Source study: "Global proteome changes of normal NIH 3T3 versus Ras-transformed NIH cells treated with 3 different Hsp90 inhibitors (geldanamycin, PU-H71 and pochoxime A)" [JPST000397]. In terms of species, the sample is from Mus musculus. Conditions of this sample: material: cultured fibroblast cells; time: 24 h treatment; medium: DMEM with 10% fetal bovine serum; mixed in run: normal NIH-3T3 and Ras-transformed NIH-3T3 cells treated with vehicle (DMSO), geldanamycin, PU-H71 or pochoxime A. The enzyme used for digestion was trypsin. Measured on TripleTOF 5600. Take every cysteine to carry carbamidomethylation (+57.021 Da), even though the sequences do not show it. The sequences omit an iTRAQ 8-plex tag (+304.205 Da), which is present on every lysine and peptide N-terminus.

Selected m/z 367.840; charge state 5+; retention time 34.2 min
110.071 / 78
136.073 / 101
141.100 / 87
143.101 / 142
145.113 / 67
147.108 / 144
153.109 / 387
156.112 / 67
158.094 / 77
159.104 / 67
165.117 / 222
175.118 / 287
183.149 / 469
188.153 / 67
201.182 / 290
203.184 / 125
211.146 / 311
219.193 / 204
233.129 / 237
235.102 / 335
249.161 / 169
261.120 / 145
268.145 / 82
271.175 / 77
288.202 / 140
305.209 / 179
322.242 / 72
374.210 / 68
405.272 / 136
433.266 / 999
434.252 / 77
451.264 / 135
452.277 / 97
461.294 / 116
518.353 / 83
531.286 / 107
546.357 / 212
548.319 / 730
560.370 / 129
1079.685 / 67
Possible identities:
  QLPLVKPYLR: 99%
Modified residues: only the fixed ones | Molecular formula: C73[13C]14H147N21[15N]2O19 | Precursor neutral mass: 1834.164 Da | Stretches of unproven order: P3-L4, V5-K6
Fragment matches: y(1) +R (175.118), y(2) +L (288.202), y(3) +Y (451.264), y(4) +P (548.319), y(6) +VK (1079.685), b(1) +Q (433.266), b(2) +L (546.357), y(1)-NH3 (158.094), y(2)-NH3 (271.175), y(4)-NH3 (531.286), a(1) (405.272), a(2) (518.353), PY-CO internal (233.129), PY internal (261.120), Y immonium (136.073), cleaved tag (305.209)